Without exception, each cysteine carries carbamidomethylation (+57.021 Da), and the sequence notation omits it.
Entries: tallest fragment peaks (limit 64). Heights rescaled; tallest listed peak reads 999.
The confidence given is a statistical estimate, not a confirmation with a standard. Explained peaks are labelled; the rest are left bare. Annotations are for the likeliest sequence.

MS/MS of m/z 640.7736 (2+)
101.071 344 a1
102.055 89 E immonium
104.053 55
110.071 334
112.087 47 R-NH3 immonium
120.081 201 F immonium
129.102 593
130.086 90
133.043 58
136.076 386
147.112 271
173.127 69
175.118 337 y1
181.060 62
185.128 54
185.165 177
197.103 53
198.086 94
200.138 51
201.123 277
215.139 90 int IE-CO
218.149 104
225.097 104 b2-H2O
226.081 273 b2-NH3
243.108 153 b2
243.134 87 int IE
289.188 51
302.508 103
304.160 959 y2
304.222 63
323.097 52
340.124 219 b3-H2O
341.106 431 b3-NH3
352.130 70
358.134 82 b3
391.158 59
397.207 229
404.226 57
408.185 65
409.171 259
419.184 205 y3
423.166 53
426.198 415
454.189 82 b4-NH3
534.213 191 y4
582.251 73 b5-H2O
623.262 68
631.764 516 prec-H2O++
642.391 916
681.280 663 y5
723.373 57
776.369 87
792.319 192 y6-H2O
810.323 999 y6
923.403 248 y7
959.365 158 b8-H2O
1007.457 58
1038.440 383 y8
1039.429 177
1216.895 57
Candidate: QNDIEFDDER [99%]
Modified residues: none
Chemical formula: C52H77N15O23
Error: +0.8 ppm
Share of listed intensity explained: 56%
Bond coverage: 8 of 9
Organism: Nasonia vitripennis
Order not fixed by the main ion series: Q1-N2

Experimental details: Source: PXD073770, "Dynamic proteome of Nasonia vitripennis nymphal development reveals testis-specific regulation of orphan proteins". Source species: Nasonia vitripennis. Protease used: trypsin. Instrument = Q Exactive HF.